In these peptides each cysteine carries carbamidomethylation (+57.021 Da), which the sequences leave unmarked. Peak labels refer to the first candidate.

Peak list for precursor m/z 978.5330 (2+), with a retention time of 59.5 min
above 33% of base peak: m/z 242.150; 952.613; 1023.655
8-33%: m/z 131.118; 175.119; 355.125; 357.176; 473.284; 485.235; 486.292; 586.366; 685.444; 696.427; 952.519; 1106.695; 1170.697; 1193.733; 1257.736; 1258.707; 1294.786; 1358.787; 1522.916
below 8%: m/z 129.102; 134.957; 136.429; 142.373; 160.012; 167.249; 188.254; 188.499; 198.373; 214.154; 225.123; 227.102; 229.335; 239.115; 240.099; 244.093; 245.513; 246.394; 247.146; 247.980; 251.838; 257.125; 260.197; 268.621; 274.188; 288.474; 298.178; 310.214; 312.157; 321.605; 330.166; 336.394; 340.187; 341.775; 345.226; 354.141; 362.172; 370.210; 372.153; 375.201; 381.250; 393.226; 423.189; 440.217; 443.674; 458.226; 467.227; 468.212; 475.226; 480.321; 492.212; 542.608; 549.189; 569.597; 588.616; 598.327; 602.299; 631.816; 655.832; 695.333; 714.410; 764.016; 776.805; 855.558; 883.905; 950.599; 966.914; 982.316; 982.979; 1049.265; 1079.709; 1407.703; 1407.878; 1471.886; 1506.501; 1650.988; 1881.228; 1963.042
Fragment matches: 242.150 b2, 175.119 y1, 485.235 b4, 586.366 y5, 473.284 y4, 685.444 y6, 370.210 b3, 598.327 b5, 345.226 y3, 467.227 b4-H2O, 468.212 b4-NH3, 225.123 b2-NH3, 274.188 y2, 214.154 a2
Top hit: LQQDLTSM[+15.9949]APGLVIQAVR (0.99)
Mods: oxidation on M8
Calculated monoisotopic mass: 1955.0510 Da
Backbone bonds with an ion: 10 of 17
Stretches of unproven order: L1-Q2, T6-L12

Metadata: The analysed material came from Homo sapiens. Experimental condition: clinical group: histologically normal; time: fetal; material: gut; extract: basic reversed-phase peptide fractionation; method: basic reversed-phase fractionation, LTQ Orbitrap Elite; fraction: 02. Tandem mass spectra were obtained by HCD.